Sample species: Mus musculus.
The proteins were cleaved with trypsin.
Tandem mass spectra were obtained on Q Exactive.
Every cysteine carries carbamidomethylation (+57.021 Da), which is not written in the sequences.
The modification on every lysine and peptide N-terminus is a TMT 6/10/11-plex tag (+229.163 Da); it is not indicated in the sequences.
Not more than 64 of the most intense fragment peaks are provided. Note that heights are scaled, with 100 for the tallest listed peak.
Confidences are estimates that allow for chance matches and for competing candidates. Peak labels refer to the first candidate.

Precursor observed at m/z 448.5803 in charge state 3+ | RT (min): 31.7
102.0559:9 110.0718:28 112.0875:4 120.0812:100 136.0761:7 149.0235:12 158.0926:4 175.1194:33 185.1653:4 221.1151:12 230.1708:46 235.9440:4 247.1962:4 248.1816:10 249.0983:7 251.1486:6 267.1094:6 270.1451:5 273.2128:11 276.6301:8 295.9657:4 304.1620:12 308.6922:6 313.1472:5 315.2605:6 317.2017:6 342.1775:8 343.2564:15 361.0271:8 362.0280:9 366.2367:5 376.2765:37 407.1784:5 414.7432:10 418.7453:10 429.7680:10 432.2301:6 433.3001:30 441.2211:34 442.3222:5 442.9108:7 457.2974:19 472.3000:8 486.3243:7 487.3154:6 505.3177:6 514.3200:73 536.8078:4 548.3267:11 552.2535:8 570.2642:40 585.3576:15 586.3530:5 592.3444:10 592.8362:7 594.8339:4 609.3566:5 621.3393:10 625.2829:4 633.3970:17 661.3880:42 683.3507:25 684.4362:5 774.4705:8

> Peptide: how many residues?
A total of 9 residues.

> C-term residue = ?
Arginine, symbol R.

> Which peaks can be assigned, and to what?
102.0559 Imm-E, 110.0718 Imm-H, 112.0875 Imm-R-NH3, 120.0812 Imm-F, 158.0926 y(1)-NH3+, 175.1194 y(1)+, 221.1151 y(3)++, 230.1708 intact tag, 249.0983 int(EH-H2O), 267.1094 int(EH), 276.6301 y(4)-H2O++, 304.1620 y(2)+, 315.2605 a(1)+, 342.1775 y(5)++, 343.2564 b(1)+, 441.2211 y(3)+, 442.9108 p-NH3+++, 457.2974 b(2)+, 486.3243 a(3)+, 514.3200 b(3)+, 552.2535 y(4)-H2O+, 570.2642 y(4)+, 633.3970 a(4)+, 661.3880 b(4)+, 683.3507 y(5)+, 774.4705 b(5)+

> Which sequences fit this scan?
LNGFLEHER, very high

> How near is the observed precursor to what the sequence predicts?
The error is -0.4 ppm, given a calculated m/z of 448.5805.

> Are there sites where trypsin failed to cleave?
None.

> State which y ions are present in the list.
y1, y2, y3, y4 and y5.

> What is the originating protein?
Cytospin-B (Specc1, Q5SXY1), residues 518 to 526.